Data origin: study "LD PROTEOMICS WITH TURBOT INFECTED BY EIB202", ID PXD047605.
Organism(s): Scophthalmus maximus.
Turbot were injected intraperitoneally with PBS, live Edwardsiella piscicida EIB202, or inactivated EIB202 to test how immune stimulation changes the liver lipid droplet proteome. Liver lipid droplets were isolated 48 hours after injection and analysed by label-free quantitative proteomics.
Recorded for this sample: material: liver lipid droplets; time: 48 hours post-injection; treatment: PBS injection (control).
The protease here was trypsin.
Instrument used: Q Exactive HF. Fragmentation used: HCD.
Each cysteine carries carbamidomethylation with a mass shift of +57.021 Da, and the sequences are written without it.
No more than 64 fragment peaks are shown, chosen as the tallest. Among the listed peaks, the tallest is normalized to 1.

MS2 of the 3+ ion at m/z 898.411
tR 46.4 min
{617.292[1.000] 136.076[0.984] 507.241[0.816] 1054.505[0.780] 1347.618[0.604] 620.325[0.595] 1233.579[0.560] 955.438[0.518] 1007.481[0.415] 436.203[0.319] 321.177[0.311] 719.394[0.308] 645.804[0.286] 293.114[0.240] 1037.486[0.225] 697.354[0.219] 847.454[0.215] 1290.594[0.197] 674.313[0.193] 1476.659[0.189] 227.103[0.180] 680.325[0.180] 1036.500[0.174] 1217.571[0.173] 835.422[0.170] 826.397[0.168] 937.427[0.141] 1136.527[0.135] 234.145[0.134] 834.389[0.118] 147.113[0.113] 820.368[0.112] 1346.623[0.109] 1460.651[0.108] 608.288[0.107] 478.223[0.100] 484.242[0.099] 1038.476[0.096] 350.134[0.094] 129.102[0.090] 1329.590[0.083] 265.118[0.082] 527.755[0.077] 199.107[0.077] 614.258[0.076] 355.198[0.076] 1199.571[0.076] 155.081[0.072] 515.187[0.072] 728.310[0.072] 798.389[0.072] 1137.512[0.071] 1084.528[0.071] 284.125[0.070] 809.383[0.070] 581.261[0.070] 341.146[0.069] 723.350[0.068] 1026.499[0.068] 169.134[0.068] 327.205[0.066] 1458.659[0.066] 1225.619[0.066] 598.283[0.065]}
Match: TGPVENVEEVYEGGPECQVIADSSK (near certain)
Elemental formula: C113H177N29O45S
Backbone bonds with an ion: 21 of 24
Precursor neutral mass: 2692.211 Da
Order not shown by the fragments: T1-V4
Assigned peaks:
- y1-18, 129.10
- Imm-Y, 136.08
- y1, 147.11
- internal GP, 155.08
- internal PE-28, 199.11
- internal PE, 227.10
- y2, 234.15
- internal YE-28, 265.12
- internal GPE, 284.13
- internal YE, 293.11
- y3, 321.18
- a4, 327.21
- internal EGGP, 341.15
- internal YEG, 350.13
- b4, 355.20
- y4, 436.20
- b5, 484.24
- y5, 507.24
- b6-17, 581.26
- b6, 598.28
- y11-18^2+, 608.29
- internal PECQV, 614.26
- y11^2+, 617.29
- y6, 620.33
- y12^2+, 645.80
- y13^2+, 674.31
- b7-17, 680.33
- b7, 697.35
- y7, 719.39
- y15^2+, 820.37
- b8, 826.40
- y8, 847.45
- b9-18, 937.43
- b9, 955.44
- y9, 1007.48
- b10-18, 1036.50
- b10-17, 1037.49
- b10, 1054.51
- y10, 1136.53
- b11-18, 1199.57
- b11, 1217.57
- y11, 1233.58
- y12, 1290.59
- b12-17, 1329.59
- b12, 1346.62
- y13, 1347.62
- y14-18, 1458.66
- b14, 1460.65
- y14, 1476.66